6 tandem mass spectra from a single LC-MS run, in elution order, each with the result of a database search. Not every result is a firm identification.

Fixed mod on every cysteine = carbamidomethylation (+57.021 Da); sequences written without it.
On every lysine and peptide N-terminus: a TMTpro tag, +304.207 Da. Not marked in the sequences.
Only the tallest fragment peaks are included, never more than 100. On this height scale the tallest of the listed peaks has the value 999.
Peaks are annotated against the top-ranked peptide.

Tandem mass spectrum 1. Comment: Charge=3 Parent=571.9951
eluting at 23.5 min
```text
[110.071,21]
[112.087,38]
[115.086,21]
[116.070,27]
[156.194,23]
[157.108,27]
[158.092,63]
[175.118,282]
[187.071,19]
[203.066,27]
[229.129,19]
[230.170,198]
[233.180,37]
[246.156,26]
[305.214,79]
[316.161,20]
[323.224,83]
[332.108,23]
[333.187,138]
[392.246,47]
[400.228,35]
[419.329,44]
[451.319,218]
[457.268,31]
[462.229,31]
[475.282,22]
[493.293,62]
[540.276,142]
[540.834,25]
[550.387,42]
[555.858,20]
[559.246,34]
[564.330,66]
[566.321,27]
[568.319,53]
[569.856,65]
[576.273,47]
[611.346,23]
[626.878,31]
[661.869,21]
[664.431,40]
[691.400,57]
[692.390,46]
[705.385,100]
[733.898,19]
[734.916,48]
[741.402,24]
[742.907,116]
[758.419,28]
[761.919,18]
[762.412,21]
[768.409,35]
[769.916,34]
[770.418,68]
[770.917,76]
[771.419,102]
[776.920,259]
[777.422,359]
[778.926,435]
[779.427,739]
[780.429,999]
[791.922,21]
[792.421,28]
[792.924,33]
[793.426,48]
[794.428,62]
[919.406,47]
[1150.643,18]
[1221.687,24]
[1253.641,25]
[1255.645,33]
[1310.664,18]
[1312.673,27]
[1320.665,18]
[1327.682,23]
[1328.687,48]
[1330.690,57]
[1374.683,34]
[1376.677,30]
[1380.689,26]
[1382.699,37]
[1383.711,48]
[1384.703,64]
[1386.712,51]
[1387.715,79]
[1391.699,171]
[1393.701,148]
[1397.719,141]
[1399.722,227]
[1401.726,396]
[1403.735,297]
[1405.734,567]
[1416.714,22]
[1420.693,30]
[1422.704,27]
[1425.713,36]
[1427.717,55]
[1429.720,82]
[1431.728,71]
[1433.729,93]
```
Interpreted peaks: none
Rank 1: none found

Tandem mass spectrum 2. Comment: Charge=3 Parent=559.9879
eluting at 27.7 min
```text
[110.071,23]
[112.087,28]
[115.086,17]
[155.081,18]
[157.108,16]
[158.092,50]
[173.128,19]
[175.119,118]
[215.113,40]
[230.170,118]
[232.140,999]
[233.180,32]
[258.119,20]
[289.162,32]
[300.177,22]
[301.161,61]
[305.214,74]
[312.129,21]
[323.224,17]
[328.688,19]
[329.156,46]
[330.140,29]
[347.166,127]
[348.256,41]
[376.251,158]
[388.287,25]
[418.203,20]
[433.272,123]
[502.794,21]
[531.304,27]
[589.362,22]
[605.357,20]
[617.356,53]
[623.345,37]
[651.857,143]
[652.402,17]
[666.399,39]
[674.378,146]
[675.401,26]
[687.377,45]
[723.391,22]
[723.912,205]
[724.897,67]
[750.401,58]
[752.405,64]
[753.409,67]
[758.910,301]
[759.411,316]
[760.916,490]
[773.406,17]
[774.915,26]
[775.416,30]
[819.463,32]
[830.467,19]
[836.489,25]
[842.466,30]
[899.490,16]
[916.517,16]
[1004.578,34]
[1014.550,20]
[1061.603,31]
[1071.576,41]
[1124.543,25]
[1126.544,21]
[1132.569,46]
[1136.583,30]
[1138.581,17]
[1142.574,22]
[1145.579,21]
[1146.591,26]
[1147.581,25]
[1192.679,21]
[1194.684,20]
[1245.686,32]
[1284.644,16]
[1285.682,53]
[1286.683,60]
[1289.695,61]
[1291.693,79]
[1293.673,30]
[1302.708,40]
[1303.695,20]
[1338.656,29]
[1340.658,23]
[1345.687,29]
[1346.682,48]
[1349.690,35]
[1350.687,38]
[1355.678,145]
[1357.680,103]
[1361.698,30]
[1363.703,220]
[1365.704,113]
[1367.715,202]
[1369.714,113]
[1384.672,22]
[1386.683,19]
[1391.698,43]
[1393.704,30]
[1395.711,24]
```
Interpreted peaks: 175.119 -> y1, 232.140 -> y2, 347.166 -> y3, 836.489 -> y5, 1004.578 -> y7, 502.794 -> y7++, 1061.603 -> y8, 531.304 -> y8++, 1245.686 -> y10, 623.345 -> y10++, 1302.708 -> y11, 651.857 -> y11++, 376.251 -> b1, 433.272 -> b2, 617.356 -> b4, 674.378 -> b5, 842.466 -> b7, 899.490 -> b8, 666.399 -> b9++, 723.912 -> b10++, 157.108 -> y1-H2O, 158.092 -> y1-NH3, 215.113 -> y2-NH3, 329.156 -> y3-H2O, 330.140 -> y3-NH3, 819.463 -> y5-NH3, 1285.682 -> y11-NH3, 348.256 -> a1, 589.362 -> a4, 155.081 -> int GP, 605.357 -> int GKD, 830.467 -> int PAGKDG, 112.087 -> imm. R-NH3, 305.214 -> tag ion, 1286.683 -> y11-NH3 M+1
Rank 1: AGPSGPAGKDGR
Confidence in the match: 0.99
Modified residues: only the fixed ones; Chemical formula: C59[13C]14H122N18[15N]4O22; Protein's organism: Homo sapiens

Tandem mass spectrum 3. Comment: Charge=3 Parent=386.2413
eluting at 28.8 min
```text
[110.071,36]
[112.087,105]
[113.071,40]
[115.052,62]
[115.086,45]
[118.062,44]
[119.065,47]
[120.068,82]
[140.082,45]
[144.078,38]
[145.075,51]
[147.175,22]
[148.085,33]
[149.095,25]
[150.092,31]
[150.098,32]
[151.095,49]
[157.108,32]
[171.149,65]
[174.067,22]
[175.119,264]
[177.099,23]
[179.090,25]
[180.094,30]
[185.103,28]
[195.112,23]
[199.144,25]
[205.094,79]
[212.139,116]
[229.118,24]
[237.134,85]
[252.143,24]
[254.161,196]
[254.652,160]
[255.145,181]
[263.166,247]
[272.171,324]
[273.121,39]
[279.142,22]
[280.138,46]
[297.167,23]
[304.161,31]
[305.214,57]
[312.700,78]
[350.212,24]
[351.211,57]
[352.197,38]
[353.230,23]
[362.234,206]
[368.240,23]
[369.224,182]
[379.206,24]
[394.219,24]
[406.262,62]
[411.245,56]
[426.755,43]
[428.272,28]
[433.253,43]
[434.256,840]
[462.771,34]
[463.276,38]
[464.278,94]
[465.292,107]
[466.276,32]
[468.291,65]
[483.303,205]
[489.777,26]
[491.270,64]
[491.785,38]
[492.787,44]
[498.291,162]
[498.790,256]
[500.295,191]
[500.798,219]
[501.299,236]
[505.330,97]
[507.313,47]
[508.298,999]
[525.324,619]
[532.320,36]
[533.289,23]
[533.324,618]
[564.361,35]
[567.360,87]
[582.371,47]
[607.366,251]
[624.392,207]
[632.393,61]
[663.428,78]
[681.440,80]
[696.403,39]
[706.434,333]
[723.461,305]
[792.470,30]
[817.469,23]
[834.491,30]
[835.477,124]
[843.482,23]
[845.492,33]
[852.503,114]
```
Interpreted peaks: 175.119 -> y1, 272.171 -> y2, 428.272 -> y3, 525.324 -> y4, 263.166 -> y4++, 624.392 -> y5, 312.700 -> y5++, 723.461 -> y6, 362.234 -> y6++, 434.256 -> b1, 533.324 -> b2, 632.393 -> b3, 157.108 -> y1-H2O, 254.161 -> y2-H2O, 255.145 -> y2-NH3, 411.245 -> y3-NH3, 507.313 -> y4-H2O, 508.298 -> y4-NH3, 254.652 -> y4-NH3++, 607.366 -> y5-NH3, 706.434 -> y6-NH3, 406.262 -> a1, 505.330 -> a2, 171.149 -> int VV-CO, 199.144 -> int VV, 351.211 -> int PRP, 353.230 -> int VPR, 112.087 -> imm. R-NH3, 305.214 -> tag ion
Rank 1: EVVPRPR
Confidence in the match: 0.99
Modified residues: only the fixed ones; Chemical formula: C45[13C]7H90N14[15N]2O13; Protein's organism: Homo sapiens

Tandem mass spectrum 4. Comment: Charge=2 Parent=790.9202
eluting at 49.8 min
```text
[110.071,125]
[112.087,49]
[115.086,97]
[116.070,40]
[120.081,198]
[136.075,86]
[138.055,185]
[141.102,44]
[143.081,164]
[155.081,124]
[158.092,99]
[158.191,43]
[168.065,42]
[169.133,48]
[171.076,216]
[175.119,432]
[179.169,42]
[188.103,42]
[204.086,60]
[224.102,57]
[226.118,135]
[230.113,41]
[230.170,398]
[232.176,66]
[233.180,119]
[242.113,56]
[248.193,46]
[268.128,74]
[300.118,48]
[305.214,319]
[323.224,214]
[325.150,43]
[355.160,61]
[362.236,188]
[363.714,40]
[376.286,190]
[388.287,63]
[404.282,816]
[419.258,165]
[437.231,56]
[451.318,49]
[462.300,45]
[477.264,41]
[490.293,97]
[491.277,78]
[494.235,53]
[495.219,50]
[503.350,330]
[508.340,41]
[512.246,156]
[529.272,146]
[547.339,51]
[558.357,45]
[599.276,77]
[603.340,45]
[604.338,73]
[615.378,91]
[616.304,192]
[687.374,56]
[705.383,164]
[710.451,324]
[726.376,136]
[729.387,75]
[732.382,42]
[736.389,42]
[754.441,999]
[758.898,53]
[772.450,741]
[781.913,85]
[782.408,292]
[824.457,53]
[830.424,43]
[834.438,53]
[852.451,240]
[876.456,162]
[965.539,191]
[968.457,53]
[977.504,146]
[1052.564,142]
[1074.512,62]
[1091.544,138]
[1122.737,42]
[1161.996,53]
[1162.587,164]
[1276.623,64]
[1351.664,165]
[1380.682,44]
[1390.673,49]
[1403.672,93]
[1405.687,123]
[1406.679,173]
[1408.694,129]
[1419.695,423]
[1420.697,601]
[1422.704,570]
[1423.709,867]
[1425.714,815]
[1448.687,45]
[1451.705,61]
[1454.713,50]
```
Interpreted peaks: 175.119 -> y1, 529.272 -> y4, 616.304 -> y5, 729.387 -> y6, 876.456 -> y7, 977.504 -> y8, 1091.544 -> y9, 1162.587 -> y10, 419.258 -> b1, 490.293 -> b2, 604.338 -> b3, 705.383 -> b4, 852.451 -> b5, 965.539 -> b6, 1052.564 -> b7, 158.092 -> y1-NH3, 512.246 -> y4-NH3, 599.276 -> y5-NH3, 1074.512 -> y9-NH3, 687.374 -> b4-H2O, 834.438 -> b5-H2O, 462.300 -> a2, 824.457 -> a5, 781.913 -> parent-H2O++, 782.408 -> parent-NH3++, 355.160 -> int PQQ[Deamidated], 112.087 -> imm. R-NH3, 120.081 -> imm. F, 305.214 -> tag ion
Rank 1: NANTFISPQQ[Deamidated]R
Confidence in the match: 0.80
Next best: NANTFISPQ[Deamidated]QR, 0.20
Positional isomers that this scan does not fully resolve.
Protein's organism: Homo sapiens

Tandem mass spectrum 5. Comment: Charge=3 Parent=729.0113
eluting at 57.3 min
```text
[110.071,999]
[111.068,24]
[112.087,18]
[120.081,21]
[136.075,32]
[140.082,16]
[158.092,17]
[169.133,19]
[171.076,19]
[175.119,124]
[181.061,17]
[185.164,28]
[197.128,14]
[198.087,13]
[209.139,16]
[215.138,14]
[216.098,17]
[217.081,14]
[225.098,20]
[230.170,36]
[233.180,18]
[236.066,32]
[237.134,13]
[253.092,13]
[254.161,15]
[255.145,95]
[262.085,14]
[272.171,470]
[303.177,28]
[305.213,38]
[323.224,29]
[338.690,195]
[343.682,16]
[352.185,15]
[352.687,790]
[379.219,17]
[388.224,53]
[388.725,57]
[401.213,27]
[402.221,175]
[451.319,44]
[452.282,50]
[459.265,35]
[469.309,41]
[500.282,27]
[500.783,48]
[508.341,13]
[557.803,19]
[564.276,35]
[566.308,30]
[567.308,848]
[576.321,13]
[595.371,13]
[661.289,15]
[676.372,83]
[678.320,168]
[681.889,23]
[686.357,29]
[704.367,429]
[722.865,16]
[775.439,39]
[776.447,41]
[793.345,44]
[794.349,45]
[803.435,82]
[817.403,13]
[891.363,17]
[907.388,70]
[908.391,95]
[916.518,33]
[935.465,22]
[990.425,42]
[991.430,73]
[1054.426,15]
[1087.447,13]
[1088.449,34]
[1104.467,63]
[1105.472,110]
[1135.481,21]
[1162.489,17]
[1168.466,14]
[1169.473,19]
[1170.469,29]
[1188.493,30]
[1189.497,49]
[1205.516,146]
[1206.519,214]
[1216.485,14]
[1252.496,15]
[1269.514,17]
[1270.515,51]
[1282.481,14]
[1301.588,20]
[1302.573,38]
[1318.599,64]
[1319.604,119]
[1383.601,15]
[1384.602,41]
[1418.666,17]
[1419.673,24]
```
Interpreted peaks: 175.119 -> y1, 272.171 -> y2, 401.213 -> y3, 564.276 -> y4, 678.320 -> y5, 793.345 -> y6, 907.388 -> y7, 1054.426 -> y8, 1168.466 -> y9, 1269.514 -> y10, 452.282 -> b1, 567.308 -> b2, 704.367 -> b3, 352.687 -> b3++, 803.435 -> b4, 402.221 -> b4++, 916.518 -> b5, 566.308 -> b7++, 158.092 -> y1-NH3, 254.161 -> y2-H2O, 255.145 -> y2-NH3, 661.289 -> y5-NH3, 990.425 -> y8-CH4SO, 1104.467 -> y9-CH4SO, 1205.516 -> y10-CH4SO, 1252.496 -> y10-NH3, 1318.599 -> y11-CH4SO, 686.357 -> b3-H2O, 343.682 -> b3-H2O++, 500.282 -> b6-H2O++, 676.372 -> a3, 775.439 -> a4, 197.128 -> int IT-H2O, 198.087 -> int TN-H2O, 209.139 -> int HV-CO, 215.138 -> int IT, 216.098 -> int TN, 225.098 -> int DH-CO, 237.134 -> int HV, 253.092 -> int DH, 262.085 -> int NM[Oxidation], 110.071 -> imm. H, 112.087 -> imm. R-NH3, 120.081 -> imm. F, 136.075 -> imm. Y, 305.213 -> tag ion, 794.349 -> y6 M+1, 1169.473 -> y9 M+1, 1206.519 -> y10-CH4SO M+1
Rank 1: FDHVITNM[Oxidation]NN[Deamidated]NYEPR
Confidence in the match: 0.98
Modified residues: oxidation on M8 and deamidation on N10; Chemical formula: C88[13C]7H142N24[15N]2O31S; Protein's organism: Homo sapiens

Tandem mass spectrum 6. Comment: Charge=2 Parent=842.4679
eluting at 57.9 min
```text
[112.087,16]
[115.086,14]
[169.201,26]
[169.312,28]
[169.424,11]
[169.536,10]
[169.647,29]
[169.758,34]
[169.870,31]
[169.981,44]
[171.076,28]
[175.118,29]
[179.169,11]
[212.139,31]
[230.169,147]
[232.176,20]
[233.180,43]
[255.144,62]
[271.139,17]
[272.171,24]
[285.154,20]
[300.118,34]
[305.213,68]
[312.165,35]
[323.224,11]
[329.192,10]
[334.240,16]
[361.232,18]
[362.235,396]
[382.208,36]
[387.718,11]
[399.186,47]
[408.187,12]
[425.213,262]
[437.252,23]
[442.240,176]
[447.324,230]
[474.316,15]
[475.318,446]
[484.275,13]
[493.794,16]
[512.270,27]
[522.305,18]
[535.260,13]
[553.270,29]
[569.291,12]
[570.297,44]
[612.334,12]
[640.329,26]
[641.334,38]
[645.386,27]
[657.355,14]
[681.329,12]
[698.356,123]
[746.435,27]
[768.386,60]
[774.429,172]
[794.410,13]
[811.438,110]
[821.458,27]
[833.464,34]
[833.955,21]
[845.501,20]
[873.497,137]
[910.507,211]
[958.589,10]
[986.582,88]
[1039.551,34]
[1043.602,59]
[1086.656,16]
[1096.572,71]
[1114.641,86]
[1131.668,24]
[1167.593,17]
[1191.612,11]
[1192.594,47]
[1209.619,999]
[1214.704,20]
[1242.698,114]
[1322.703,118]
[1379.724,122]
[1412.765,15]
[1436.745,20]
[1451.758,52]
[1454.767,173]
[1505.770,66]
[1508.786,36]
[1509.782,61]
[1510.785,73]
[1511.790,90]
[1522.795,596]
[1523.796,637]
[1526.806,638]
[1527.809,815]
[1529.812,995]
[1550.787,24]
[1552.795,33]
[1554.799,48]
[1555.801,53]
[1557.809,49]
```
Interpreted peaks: 175.118 -> y1, 272.171 -> y2, 329.192 -> y3, 442.240 -> y4, 570.297 -> y5, 641.334 -> y6, 698.356 -> y7, 811.438 -> y8, 910.507 -> y9, 1039.551 -> y10, 1096.572 -> y11, 1209.619 -> y12, 1322.703 -> y13, 362.235 -> b1, 475.318 -> b2, 645.386 -> b4, 774.429 -> b5, 873.497 -> b6, 986.582 -> b7, 1043.602 -> b8, 1114.641 -> b9, 1242.698 -> b10, 1412.765 -> b12, 255.144 -> y2-NH3, 312.165 -> y3-NH3, 425.213 -> y4-NH3, 553.270 -> y5-NH3, 681.329 -> y7-NH3, 794.410 -> y8-NH3, 1191.612 -> y12-H2O, 1192.594 -> y12-NH3, 334.240 -> a1, 447.324 -> a2, 746.435 -> a5, 845.501 -> a6, 958.589 -> a7, 1214.704 -> a10, 833.464 -> parent-H2O++, 833.955 -> parent-NH3++, 171.076 -> int P[Oxidation]G, 300.118 -> int P[Oxidation]GE, 399.186 -> int P[Oxidation]GEV, 512.270 -> int P[Oxidation]GEVL, 569.291 -> int P[Oxidation]GEVLG, 112.087 -> imm. R-NH3, 305.213 -> tag ion
Rank 1: GLP[Oxidation]GEVLGAQP[Oxidation]GPR
Confidence in the match: 0.90
Modified residues: oxidation on P3 and oxidation on P11; Chemical formula: C67[13C]7H123N19[15N]2O23; Protein's organism: Homo sapiens

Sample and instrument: Source organism: Homo sapiens. Protease used: trypsin. Spectra from Orbitrap Exploris 480, fragmentation method HCD.